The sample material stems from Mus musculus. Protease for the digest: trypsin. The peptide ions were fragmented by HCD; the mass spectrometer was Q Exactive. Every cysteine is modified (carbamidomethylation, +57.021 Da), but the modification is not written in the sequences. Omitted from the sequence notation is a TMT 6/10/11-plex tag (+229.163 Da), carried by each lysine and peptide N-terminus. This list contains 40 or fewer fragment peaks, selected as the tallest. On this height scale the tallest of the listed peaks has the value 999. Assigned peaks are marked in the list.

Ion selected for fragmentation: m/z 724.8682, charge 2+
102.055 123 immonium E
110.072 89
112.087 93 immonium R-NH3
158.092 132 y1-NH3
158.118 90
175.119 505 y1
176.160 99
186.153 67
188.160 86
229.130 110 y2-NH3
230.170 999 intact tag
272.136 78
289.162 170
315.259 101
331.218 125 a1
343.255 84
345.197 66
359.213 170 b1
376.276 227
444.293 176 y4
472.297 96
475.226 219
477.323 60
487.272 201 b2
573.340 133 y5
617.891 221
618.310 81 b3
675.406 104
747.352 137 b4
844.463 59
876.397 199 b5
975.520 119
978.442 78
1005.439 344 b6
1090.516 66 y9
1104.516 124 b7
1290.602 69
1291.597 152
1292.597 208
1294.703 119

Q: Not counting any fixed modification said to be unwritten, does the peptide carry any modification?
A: No, there is none to report.

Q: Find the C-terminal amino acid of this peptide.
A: R, that is, arginine.

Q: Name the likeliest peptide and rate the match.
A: EQMEEEVVAR
Assignment confidence: confident, 99%

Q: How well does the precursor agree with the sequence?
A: With a calculated m/z of 724.8663, the error comes to +2.7 ppm.

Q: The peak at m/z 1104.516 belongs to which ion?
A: The peak at m/z 1104.516 belongs to b7, i.e. the first 7 residues (EQMEEEV), charge 1+.